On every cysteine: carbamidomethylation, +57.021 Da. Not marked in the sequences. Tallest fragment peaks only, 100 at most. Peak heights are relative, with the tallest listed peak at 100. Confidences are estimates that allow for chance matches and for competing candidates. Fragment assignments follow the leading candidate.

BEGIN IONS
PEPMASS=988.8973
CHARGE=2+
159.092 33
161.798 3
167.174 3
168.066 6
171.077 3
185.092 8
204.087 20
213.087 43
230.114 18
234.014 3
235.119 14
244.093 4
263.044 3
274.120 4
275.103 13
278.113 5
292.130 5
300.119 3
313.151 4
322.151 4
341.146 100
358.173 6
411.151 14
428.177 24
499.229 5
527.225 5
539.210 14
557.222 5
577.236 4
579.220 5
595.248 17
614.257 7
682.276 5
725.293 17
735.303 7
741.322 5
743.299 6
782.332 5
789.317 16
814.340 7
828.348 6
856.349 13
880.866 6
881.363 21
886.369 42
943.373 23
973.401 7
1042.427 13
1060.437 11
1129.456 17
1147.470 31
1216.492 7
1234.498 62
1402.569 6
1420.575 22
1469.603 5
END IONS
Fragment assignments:
- 159.092: imm(W)
- 185.092: int. SP
- 213.087: int. PD
- 235.119: int. PH
- 244.093: int. DQ
- 274.120: y2-H2O
- 292.130: y2
- 300.119: int. SPD
- 322.151: int. SPH
- 341.146: int. PDQ
- 411.151: b4-H2O
- 428.177: int. SPDQ
- 527.225: int. PDQW
- 539.210: b5-H2O
- 557.222: b5
- 595.248: int. PHSASD
- 614.257: int. PDQWS
- 725.293: b6-H2O
- 743.299: b6
- 789.317: y7
- 880.866: y16^2+
- 886.369: y8
- 973.401: y9
- 1042.427: y10-H2O
- 1060.437: y10
- 1129.456: y11-H2O
- 1147.470: y11
- 1216.492: y12-H2O
- 1234.498: y12
- 1402.569: y13-H2O
- 1420.575: y13
What it could be:
* ESPDQWSSSSPHSASDWS (almost certain)
Theoretical neutral mass: 1975.7820 Da | Matched intensity: 74% | Bond coverage: 9 of 17 | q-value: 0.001 | Precursor neutral mass: 1975.780 Da

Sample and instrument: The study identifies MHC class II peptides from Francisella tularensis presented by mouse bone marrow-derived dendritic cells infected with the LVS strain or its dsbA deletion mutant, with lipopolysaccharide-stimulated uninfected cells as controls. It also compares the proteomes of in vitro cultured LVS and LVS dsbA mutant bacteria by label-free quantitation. Proteolytic digestion was not part of the sample preparation. MS instrument: Q Exactive.